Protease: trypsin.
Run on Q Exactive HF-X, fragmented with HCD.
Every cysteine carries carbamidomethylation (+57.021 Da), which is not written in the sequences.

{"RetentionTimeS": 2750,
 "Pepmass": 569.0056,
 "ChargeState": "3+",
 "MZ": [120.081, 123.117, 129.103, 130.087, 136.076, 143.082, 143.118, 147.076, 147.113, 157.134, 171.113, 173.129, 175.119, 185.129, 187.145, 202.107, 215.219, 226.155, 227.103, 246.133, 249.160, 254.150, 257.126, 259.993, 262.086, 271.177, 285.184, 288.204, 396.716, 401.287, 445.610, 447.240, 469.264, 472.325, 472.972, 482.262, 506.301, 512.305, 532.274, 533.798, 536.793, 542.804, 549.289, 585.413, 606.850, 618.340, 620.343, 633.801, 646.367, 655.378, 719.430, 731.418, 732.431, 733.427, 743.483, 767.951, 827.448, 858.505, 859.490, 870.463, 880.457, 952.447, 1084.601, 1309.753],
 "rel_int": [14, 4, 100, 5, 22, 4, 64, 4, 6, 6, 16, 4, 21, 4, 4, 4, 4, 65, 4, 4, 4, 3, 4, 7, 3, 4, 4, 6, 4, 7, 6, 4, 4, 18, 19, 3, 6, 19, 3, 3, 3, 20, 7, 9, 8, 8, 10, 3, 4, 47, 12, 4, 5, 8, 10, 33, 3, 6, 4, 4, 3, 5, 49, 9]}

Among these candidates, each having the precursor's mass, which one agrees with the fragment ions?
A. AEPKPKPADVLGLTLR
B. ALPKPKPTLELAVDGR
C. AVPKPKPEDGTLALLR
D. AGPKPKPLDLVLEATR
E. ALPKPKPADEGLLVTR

C; AVPKPKPEDGTLALLR. The counts of b and y ions that match are 2 for A, 2 for B, 15 for C, 1 for D and 2 for E.

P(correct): 99%
Peak identities:
mz,ion
226.155,internal PK
143.118,a(2)+
1084.601,y(10)+
655.378,y(12)++
767.951,y(14)++
175.119,y(1)+
542.804,y(10)++
512.305,y(14)+++
472.325,y(4)+
171.113,b(2)+
719.430,y(13)++
743.483,y(7)+
1309.753,y(12)+
585.413,y(5)+
606.850,y(11)++
401.287,y(3)+
288.204,y(2)+
858.505,y(8)+
157.134,internal LA-CO
646.367,y(12)-H2O++
185.129,internal LA
271.177,y(2)-NH3+
227.103,internal PE
533.798,y(10)-H2O++